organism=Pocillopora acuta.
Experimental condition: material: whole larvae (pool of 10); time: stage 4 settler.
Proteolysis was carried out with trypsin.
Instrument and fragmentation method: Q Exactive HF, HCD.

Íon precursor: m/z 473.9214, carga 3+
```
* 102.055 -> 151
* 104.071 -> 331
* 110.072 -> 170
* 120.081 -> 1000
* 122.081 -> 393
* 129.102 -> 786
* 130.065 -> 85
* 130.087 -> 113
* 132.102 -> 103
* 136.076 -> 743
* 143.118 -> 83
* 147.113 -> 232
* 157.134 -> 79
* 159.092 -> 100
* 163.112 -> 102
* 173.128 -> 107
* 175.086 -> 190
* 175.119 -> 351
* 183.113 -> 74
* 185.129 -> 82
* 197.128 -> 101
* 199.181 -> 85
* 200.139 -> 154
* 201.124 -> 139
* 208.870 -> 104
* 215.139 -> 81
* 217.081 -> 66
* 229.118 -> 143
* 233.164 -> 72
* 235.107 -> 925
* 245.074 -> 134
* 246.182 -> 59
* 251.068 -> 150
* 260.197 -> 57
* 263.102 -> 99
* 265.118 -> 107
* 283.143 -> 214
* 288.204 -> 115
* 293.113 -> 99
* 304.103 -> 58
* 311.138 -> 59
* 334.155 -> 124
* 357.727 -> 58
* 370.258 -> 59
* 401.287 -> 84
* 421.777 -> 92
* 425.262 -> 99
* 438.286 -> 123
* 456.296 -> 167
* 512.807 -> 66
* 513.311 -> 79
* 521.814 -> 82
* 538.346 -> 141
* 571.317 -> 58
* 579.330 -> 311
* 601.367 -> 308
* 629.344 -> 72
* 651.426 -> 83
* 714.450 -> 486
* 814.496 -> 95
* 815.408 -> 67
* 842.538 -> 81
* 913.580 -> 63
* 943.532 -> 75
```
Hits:
  DFDEAKLEALLR [confident]
Modifications: none | Calculated monoisotopic mass: 1418.7405 Da | Intensity explained: 39% | Stretches of unproven order: D1-F2, E8-A9
Annotated peaks: y1+ at 175.119, y2+ at 288.204, y3+ at 401.287, y5+ at 601.367, y6+ at 714.450, y6++ at 357.727, y7+ at 842.538, y7++ at 421.777, y8+ at 913.580, y9++ at 521.814, y10++ at 579.330, b2+ at 263.102, y9-H2O++ at 512.807, a2+ at 235.107, immonium E at 102.055, immonium F at 120.081, y9-H2O++ iso1 at 513.311